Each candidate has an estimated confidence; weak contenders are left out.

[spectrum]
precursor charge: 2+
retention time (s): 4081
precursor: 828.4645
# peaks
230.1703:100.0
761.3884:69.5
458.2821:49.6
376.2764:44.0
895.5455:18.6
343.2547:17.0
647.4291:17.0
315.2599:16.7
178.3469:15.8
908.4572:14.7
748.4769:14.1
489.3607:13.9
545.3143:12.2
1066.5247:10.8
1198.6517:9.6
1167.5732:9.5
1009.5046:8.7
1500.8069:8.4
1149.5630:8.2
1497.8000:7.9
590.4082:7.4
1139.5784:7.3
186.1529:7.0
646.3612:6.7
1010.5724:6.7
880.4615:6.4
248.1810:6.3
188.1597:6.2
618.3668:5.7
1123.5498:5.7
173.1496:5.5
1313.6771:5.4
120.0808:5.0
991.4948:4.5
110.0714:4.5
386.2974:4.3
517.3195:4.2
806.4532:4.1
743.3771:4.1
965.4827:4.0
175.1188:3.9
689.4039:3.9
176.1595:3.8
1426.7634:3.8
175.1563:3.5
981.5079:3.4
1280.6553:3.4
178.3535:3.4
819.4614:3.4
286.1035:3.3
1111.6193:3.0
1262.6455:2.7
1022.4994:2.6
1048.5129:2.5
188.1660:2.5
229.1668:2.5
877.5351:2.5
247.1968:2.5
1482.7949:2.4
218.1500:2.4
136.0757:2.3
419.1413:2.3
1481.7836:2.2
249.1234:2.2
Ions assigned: {"120.0808": "imm. F", "230.1703": "tag ion", "249.1234": "int(FT)", "315.2599": "a1", "343.2547": "b1", "376.2764": "y1", "419.1413": "int(DSTD)", "458.2821": "b2", "489.3607": "y2", "517.3195": "a3", "545.3143": "b3", "590.4082": "y3", "618.3668": "a4", "646.3612": "b4", "647.4291": "y4", "743.3771": "b5-H2O", "748.4769": "y5", "761.3884": "b5", "819.4614": "parent-H2O²⁺", "877.5351": "y6-H2O", "880.4615": "a6", "895.5455": "y6", "908.4572": "b6", "981.5079": "a7", "991.4948": "b7-H2O", "1009.5046": "b7", "1010.5724": "y7", "1048.5129": "b8-H2O", "1066.5247": "b8", "1111.6193": "y8", "1139.5784": "a9", "1149.5630": "b9-H2O", "1167.5732": "b9", "1198.6517": "y9", "1262.6455": "b10-H2O", "1280.6553": "b10", "1313.6771": "y10"}
Sequence: (tmt)-LDSTDFTGTIK(tmt)
Probability correct: 99%
Lower-ranked matches: -
Formula: C68[13C]8H124N14[15N]2O24
Theoretical neutral mass: 1654.9183 Da
Error: -2.4 ppm
Share of listed intensity explained: 81%
From protein: Transferrin receptor protein 1 (TFRC, P02786)
Protein positions: 135-145
Species: Homo sapiens

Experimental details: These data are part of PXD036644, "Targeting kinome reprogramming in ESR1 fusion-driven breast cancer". The study covers Homo sapiens and Mus musculus. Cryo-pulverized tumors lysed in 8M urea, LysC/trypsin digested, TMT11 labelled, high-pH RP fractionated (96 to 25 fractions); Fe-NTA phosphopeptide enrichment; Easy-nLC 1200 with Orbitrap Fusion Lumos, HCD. Conditions of this sample: material: patient-derived xenograft tumor; clinical group: ER-positive breast cancer; fraction: 04. Protein cleavage by trypsin. The spectra were recorded with HCD fragmentation.